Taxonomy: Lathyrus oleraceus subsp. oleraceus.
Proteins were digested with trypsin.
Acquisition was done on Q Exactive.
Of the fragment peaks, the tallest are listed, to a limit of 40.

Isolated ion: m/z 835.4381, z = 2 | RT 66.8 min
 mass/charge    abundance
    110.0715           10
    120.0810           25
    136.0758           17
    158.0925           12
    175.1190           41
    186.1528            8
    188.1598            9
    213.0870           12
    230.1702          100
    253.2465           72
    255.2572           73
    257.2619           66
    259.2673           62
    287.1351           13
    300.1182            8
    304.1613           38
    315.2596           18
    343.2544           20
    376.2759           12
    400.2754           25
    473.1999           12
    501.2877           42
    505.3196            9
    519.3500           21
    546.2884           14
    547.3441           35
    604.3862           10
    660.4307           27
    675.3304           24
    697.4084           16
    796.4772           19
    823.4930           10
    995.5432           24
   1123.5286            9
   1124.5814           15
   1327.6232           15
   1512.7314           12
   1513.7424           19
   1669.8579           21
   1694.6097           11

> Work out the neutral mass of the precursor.
1668.862 Da, found by subtracting 1.00728 from the m/z and multiplying the difference by 2.

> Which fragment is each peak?
y1: 175.12
y2: 304.16
y4: 546.29
y5: 675.33
y9: 1123.53
y11: 1327.62
b1: 343.25
b2: 400.28
b3: 547.34
b4: 660.43
b5: 823.49
b7: 995.54
b8: 1124.58
y1-NH3: 158.09
y2-NH3: 287.14
a1: 315.26
a3: 519.35
parent: 1669.86
imm(F): 120.08
imm(Y): 136.08
whole tag: 230.17

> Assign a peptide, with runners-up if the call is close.
(tmt)-LGFIYGDELEER
Match probability: 0.99
Runners-up: nothing close

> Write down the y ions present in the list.
y1, y2, y4, y5, y9 and y11.

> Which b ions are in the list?
b1, b2, b3, b4, b5, b7 and b8.

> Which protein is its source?
Cupin type-1 domain-containing protein (KIW84_076090, A0A9D4VX01, Pisum sativum), residues 74 to 85.

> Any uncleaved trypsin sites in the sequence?
None were missed.